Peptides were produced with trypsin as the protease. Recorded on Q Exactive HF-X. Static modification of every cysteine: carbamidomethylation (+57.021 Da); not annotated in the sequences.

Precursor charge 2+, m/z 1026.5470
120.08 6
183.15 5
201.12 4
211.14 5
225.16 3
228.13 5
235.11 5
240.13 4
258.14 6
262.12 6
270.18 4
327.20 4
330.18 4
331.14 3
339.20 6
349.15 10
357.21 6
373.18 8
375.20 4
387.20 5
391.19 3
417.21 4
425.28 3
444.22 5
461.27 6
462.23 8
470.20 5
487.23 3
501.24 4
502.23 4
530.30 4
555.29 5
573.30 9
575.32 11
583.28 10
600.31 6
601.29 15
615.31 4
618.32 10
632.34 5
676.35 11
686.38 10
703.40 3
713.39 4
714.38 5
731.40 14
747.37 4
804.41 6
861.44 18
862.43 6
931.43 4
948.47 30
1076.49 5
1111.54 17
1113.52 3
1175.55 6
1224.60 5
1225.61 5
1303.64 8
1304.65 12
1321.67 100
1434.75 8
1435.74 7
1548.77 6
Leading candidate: VGISFNLPLYSGGATNSQVK, weak; else VGLSFNLPLYSGGATNSQVK, weak
Peak identities, assuming the first:
120.08  Imm-F
183.15  int. LP-CO
201.12  int. IS
211.14  int. LP
228.13  int. NL
235.11  int. SF
240.13  int. GIS-H2O
258.14  int. GIS
262.12  int. FN
270.18  b3
331.14  int. SFN-H2O
339.20  b4-H2O
349.15  int. SFN
357.21  b4
375.20  int. FNL
461.27  y4
462.23  int. ISFN
575.32  y5
600.31  b6-H2O
601.29  b6-NH3
618.32  b6
676.35  y6
703.40  a7
713.39  b7-H2O
714.38  b7-NH3
731.40  b7
804.41  y8
861.44  y9
931.43  y10-NH3
948.47  y10
1111.54  y11
1224.60  y12
1225.61  y12 isotope
1303.64  y13-H2O
1304.65  y13-NH3
1321.67  y13
1434.75  y14
1548.77  y15